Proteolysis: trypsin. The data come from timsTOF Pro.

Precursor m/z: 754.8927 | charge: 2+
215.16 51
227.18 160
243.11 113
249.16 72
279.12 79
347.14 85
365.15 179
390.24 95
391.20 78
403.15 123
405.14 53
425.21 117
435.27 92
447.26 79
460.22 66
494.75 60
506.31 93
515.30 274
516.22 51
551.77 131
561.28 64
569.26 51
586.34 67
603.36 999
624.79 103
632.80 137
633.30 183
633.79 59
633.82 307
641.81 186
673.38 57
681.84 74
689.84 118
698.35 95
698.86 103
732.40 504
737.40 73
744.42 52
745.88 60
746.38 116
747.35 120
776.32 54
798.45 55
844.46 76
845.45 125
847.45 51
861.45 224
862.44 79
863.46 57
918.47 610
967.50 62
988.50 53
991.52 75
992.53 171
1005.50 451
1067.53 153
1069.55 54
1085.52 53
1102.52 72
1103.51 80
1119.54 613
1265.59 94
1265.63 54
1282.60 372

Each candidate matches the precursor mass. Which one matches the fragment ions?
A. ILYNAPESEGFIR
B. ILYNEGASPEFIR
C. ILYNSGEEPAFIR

C.

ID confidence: 99%
Interpreted peaks: b(2) = 227.18 | internal-YNS-H2O = 347.14 | internal-YNS = 365.15 | b(3) = 390.24 | internal-LYN = 391.20 | internal-SGEE = 403.15 | y(3) = 435.27 | y(4) = 506.31 | y(10)-NH3^2+ = 551.77 | y(5)-NH3 = 586.34 | y(5) = 603.36 | y(11)-H2O^2+ = 632.80 | y(11)-NH3^2+ = 633.30 | y(11)^2+ = 641.81 | y(12)-NH3^2+ = 689.84 | y(12)^2+ = 698.35 | y(12)^2+ 13C = 698.86 | y(6) = 732.40 | precursor-H2O^2+ = 745.88 | precursor-NH3^2+ = 746.38 | y(7) = 861.45 | y(8) = 918.47 | y(9) = 1005.50 | y(10)-NH3 = 1102.52 | y(10) = 1119.54 | y(11)-NH3 = 1265.59 | y(11) = 1282.60